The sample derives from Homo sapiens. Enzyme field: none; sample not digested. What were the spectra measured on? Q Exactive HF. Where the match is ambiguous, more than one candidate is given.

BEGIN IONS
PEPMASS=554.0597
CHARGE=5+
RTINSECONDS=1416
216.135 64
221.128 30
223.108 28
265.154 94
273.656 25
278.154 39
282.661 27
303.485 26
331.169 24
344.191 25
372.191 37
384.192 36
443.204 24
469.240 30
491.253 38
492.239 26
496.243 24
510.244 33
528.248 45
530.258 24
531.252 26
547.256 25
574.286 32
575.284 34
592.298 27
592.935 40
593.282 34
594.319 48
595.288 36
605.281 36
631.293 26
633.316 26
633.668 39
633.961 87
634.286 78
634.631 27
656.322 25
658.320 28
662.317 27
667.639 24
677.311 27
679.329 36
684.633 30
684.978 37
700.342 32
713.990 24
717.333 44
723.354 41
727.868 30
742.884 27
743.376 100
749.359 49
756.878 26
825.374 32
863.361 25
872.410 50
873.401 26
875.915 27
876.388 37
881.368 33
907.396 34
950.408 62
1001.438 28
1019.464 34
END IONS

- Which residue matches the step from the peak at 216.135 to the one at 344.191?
  The difference is 128.056, which corresponds to glutamine (Q), residue mass 128.059.

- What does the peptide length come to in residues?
  Length: 24 residues.

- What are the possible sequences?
  SKQFTSSTSYNRGDSTFESKSYKM - 99%

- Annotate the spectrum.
  278.154 → y2 +KM
528.248 → y4 +SY
656.322 → y5 +K
743.376 → y6 +S
372.191 → y6++
872.410 → y7 +E
1019.464 → y8 +F
510.244 → y8++
825.374 → y14++
950.408 → y16++ +SY
633.961 → y16+++
667.639 → y17+++ +T
216.135 → b2 +SK
344.191 → b3 +Q
491.253 → b4 +F
592.298 → b5 +T
679.329 → b6 +S
1001.438 → y8-H2O
595.288 → y10-H2O++
574.286 → b5-H2O
575.284 → b5-NH3
662.317 → b6-NH3
331.169 → b6-H2O++
749.359 → b7-NH3
443.204 → int(NRGD)
492.239 → int(FESK)
634.286 → y16+++ M+1
634.631 → y16+++ M+2
873.401 → y7 M+1

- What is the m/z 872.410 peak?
  The ion at m/z 872.410 is y7, corresponding to the last 7 residues (ESKSYKM), charge 1+.

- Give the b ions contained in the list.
  b2, b3, b4, b5 and b6.